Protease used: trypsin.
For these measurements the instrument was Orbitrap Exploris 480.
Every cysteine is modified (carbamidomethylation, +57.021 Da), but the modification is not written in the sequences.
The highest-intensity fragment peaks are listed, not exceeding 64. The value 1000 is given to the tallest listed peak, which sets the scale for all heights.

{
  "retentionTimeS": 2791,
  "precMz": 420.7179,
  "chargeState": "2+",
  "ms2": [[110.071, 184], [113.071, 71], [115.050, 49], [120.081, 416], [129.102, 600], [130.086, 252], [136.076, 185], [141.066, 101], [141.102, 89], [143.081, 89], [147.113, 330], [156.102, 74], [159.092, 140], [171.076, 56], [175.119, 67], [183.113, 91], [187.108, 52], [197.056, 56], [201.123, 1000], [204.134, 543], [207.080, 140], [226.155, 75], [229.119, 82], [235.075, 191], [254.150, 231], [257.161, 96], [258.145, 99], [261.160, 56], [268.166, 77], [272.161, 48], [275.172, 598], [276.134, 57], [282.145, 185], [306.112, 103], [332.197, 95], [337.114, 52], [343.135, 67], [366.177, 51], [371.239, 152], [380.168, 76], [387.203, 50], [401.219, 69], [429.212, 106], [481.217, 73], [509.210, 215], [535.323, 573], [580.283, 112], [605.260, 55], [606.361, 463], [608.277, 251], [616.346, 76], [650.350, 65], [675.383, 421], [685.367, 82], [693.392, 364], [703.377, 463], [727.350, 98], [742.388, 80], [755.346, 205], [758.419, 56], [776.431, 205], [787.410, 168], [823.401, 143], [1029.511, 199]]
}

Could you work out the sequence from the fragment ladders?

Given a precursor m/z of 420.7179 and a charge of 2+, the neutral mass equals 839.421 Da.

y fragments, read from the C-terminus, starting with one water and one proton (19.018):
y1 147.113: +128.095 = K
y2 204.134: +57.021 = G
y3 275.172: +71.038 = A
y5 535.323: +260.151 = a gap, perhaps F + L/I
y6 606.361: +71.038 = A
y7 693.392: +87.031 = S
Step from the last y ion to MH+: 147.04 = M(+15.99)

b series, read from the N-terminus, starting from a proton (1.007):
b2 235.075: +234.068 = a gap, perhaps M(+15.99) + S
b3 306.112: +71.037 = A

Combined: M[Oxidation]SA(260.151 Da)AGK. These steps give only the mass of each gap.

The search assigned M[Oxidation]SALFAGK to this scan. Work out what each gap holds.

The gap of 260.151 is LF, calculated 260.152.
The peptide's calculated mass is 839.421 Da.

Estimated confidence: near certain, 99%
Fragment assignments: F immonium at 120.081, y1-H2O at 129.102, y1-NH3 at 130.086, y1 at 147.113, b2-CH4SO at 171.076, y2-NH3 at 187.108, y2 at 204.134, a2 at 207.080, b2 at 235.075, int. SAL-H2O at 254.150, y3-H2O at 257.161, y3-NH3 at 258.145, y5(2+) at 268.166, int. SAL at 272.161, y3 at 275.172, int. FAG at 276.134, b3 at 306.112, int. ALF at 332.197, y5 at 535.323, y6 at 606.361, y7-H2O at 675.383, y7 at 693.392
Probable co-eluting peptide: DLGGGAHEVFQK, 3+, precursor 419.88. Ions: b2 at 229.119, b7 at 608.277, y5 at 650.350, y6 at 787.410, y10 at 1029.511